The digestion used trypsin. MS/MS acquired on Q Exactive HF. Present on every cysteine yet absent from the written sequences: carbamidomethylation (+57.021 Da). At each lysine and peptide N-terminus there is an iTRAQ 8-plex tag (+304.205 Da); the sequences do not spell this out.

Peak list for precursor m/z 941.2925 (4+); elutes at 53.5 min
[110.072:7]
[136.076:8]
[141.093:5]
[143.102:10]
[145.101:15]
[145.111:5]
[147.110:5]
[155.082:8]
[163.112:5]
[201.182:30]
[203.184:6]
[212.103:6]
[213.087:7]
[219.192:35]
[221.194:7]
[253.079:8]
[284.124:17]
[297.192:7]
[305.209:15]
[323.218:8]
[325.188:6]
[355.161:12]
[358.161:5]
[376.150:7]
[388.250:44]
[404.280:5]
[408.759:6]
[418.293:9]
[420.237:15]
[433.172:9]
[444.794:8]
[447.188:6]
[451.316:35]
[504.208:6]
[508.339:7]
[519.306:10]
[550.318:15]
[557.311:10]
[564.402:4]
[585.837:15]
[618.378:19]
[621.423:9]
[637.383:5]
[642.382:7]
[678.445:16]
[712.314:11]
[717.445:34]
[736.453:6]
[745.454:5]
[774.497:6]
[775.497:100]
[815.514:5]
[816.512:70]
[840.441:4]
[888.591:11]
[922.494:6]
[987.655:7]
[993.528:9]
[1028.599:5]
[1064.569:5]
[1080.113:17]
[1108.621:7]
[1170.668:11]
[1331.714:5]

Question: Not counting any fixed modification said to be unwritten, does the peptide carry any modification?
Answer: No.

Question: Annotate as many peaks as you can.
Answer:
451.316	y1
564.402	y2
621.423	y3
678.445	y4
775.497	y5
388.250	y5 2+
888.591	y6
444.794	y6 2+
987.655	y7
420.237	b1
519.306	b2
618.378	b3
717.445	b4
816.512	b5
1028.599	b7
1170.668	b9
1080.113	b16 2+
1108.621	b17 2+
1331.714	b21 2+
155.082	int. GP
212.103	int. PGG
213.087	int. PD
284.124	int. PDA
325.188	int. LPGG
355.161	int. PDAA
358.161	int. LED
376.150	int. PYD
433.172	int. GPYD
447.188	int. PYDA
136.076	imm. Y

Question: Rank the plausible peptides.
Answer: DVVVVPDAALEDAAGKGPYDAIVLPGGLK - confident, 99%